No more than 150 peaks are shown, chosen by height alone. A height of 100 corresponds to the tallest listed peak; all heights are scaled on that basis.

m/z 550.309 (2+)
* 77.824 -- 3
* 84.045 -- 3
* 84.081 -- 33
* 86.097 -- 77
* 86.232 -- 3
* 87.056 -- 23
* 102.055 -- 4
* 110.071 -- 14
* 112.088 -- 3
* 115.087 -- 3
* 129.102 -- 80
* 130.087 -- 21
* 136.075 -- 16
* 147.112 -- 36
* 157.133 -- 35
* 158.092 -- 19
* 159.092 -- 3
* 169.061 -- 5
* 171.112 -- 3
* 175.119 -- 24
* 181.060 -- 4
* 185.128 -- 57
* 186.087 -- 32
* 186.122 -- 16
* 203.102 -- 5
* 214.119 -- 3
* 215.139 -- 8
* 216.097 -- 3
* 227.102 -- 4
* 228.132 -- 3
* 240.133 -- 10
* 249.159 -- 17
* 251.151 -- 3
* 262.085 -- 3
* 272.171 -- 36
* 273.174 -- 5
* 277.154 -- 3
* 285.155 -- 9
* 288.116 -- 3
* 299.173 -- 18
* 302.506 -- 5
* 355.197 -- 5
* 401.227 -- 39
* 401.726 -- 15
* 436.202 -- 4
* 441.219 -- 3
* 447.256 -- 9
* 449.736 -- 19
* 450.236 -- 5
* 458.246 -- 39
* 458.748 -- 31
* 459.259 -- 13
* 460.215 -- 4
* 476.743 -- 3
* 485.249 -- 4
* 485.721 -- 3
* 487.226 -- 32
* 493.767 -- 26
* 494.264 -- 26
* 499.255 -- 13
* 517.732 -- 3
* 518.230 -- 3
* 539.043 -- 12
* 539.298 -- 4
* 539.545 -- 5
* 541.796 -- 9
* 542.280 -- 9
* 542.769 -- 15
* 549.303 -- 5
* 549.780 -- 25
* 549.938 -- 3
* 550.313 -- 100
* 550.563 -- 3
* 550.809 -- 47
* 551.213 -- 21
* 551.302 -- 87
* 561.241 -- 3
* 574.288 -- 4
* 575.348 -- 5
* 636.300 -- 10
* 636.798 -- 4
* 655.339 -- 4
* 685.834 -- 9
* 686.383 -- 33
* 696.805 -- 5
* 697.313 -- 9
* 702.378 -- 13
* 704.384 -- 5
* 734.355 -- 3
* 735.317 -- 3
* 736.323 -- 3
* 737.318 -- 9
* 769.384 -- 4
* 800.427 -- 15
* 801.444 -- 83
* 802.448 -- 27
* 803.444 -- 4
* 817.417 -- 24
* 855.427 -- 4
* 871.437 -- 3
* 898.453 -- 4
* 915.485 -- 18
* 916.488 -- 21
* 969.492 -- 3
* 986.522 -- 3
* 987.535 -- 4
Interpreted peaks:
y1 +K 147.112
y4 +NSV 447.256
y5 +K 575.348
y6 +E 704.384
y7 +P 801.444
y7++ 401.227
y8 +N 915.485
y8++ 458.246
y9 +A 986.522
y9++ 493.767
b2 +IA 185.128
b3 +N 299.173
y1-H2O 129.102
y1-NH3 130.087
y6-H2O 686.383
y8-NH3 898.453
y8-NH3++ 449.736
y9-NH3 969.492
y9-NH3++ 485.249
a2 157.133
prec-NH3++ 541.796
internal-AN-CO 158.092
internal-AN 186.087
internal-PE 227.102
internal-PEK 355.197
internal-PEKNSV 655.339
immonium E-H2O 84.045
immonium K-NH3 84.081
immonium L/I 86.097
immonium N 87.056
immonium E 102.055
y7++ M+1 401.726
y8-NH3++ M+1 450.236
y8++ M+1 458.748
y9++ M+1 494.264
y7 M+1 802.448
y7 M+2 803.444
Likeliest peptide: IANPEKNSVK
Chance of being right: 99%
Mods: none | Molecular formula: C47H82N14O16 | Calculated monoisotopic mass: 1098.6033 Da | Bonds covered: 7 of 9 | Order not shown by the fragments: N7-V9

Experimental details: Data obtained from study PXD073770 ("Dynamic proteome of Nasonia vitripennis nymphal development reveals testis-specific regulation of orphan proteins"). Species of origin: Nasonia vitripennis. Proteins were subjected to digestion with trypsin. Acquired on Q Exactive HF.